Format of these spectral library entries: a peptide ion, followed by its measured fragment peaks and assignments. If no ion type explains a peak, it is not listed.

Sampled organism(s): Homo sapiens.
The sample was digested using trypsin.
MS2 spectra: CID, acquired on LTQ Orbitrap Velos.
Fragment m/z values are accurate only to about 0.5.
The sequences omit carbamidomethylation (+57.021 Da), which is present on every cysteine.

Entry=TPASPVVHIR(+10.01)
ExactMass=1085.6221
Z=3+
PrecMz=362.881
(730.6, 2) "y6"
(534.4, 5) "y4"
(493.5, 20) "y9++"
(445.0, 36) "y8++"
(409.5, 15) "y7++"
(366.0, 11) "y6++"
(329.5, 100) "y9+++"
(298.5, 3) "y2"
(199.3, 5) "b2"
(185.3, 6) "y1"
(171.3, 4) "a2"
Certainty: 99%

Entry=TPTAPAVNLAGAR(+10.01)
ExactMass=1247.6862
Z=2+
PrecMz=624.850
(1051.7, 3) "y11 iso1"
(1050.7, 7) "y11"
(949.7, 8) "y10"
(879.7, 34) "y9 iso1"
(878.7, 100) "y9"
(615.6, 91) "parent-H2O++"
(611.5, 8) "y6"
(574.6, 13) "y12++"
(526.0, 5) "y11++"
(517.0, 19) "y11-H2O++"
(440.0, 34) "y9++"
(371.3, 18) "b4"
(353.4, 14) "b4-H2O"
(343.4, 3) "a4"
(282.3, 4) "b3-H2O"
Certainty: 98%

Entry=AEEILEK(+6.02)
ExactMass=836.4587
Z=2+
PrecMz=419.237
(685.4, 6) "b6"
(638.5, 12) "y5 iso1"
(637.5, 100) "y5"
(556.4, 4) "b5"
(508.4, 13) "y4"
(443.3, 7) "b4"
(410.2, 71) "parent-H2O++"
(395.5, 11) "y3"
(330.2, 9) "b3"
(282.3, 6) "y2"
(201.1, 29) "b2"
(173.2, 16) "a2"
(153.2, 3) "y1"
Certainty: 99%